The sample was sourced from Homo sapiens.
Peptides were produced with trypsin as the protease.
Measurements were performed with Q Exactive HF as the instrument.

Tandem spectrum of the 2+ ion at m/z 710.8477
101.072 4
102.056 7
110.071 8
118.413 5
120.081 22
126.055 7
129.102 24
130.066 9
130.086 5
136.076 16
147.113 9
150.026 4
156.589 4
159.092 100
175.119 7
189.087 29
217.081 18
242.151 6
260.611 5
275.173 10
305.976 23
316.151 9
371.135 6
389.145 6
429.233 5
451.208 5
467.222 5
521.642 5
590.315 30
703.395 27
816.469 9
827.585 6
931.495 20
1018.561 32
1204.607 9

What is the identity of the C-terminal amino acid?
It is lysine (K).

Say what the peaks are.
147.113 [y1 +K] | 275.173 [y2 +Q] | 590.315 [y5 +SDL] | 703.395 [y6 +L] | 816.469 [y7 +L] | 931.495 [y8 +D] | 1018.561 [y9 +S] | 1204.607 [y10 +W] | 217.081 [b2 +SE] | 129.102 [y1-18] | 130.086 [y1-17] | 189.087 [a2] | 242.151 [int. LQ] | 316.151 [int. SDL] | 371.135 [int. WSD-18] | 389.145 [int. WSD] | 429.233 [int. SDLL] | 101.072 [immonium Q] | 102.056 [immonium E] | 159.092 [immonium W]

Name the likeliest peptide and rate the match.
SEWSDLLSDLQK
Confidence in the match: 90%

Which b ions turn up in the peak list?
b2.

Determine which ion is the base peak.
The signal at m/z 159.092 corresponds to immonium W, namely the immonium ion of tryptophan.

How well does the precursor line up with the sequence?
The theoretical value, m/z 710.8514, yields a relative error of -5.2 ppm.

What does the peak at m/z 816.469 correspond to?
m/z 816.469 is assigned as y7, that is, the last 7 residues (LLSDLQK), charge 1+.